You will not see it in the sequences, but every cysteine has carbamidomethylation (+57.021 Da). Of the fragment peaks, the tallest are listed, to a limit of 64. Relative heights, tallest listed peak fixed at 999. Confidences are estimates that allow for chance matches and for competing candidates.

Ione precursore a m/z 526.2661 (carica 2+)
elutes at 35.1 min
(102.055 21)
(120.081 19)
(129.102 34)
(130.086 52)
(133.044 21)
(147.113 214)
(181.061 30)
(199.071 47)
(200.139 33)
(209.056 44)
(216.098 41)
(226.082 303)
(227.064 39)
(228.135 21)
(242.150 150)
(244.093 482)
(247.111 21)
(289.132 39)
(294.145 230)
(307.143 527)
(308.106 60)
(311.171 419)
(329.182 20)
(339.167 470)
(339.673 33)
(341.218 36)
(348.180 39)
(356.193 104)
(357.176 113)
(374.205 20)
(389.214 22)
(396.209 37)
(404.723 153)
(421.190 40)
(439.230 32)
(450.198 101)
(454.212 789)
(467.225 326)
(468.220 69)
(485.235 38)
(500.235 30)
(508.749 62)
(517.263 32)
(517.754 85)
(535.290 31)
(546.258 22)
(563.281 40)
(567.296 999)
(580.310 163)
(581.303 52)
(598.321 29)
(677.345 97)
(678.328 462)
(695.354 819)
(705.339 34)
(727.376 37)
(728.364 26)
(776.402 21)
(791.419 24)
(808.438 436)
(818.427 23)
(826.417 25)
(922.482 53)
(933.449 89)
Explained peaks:
y1 +K 147.11
y2 +C 307.14
y3 +F 454.21
y4 +L 567.30
y5 +Q 695.35
y5(2+) 348.18
y6 +I 808.44
y6(2+) 404.72
y7 +N 922.48
b2 +EN 244.09
b3 +I 357.18
b4 +Q 485.24
b5 +L 598.32
y1-H2O 129.10
y1-NH3 130.09
y2-H2O 289.13
y5-NH3 678.33
y6-NH3 791.42
y6-NH3(2+) 396.21
b2-H2O 226.08
b2-NH3 227.06
b3-H2O 339.17
b4-H2O 467.23
b5-H2O 580.31
b6-H2O 727.38
b6-NH3 728.36
a1 102.06
a2 216.10
a3 329.18
p-H2O(2+) 517.26
p-NH3(2+) 517.75
internal NI-CO 200.14
internal NI 228.14
internal IQ 242.15
internal FC 308.11
internal NIQ 356.19
internal LFC 421.19
Imm-F 120.08
Imm-C(cam) 133.04
Match: ENIQLFCK (high, 99%)
Mods: only the fixed ones
Molecular formula: C46H74N12O14S
Calculated monoisotopic mass: 1050.5168 Da
Precursor mass error: +0.8 ppm
Explained intensity: 82%
Backbone bonds with an ion: 7 of 7
Precursor neutral mass: 1050.518 Da
Residues whose order the peaks leave open: none

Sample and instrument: Conditions of this sample: run type: standard. Ion dissociation was performed by HCD. The sample consists of synthetic peptides.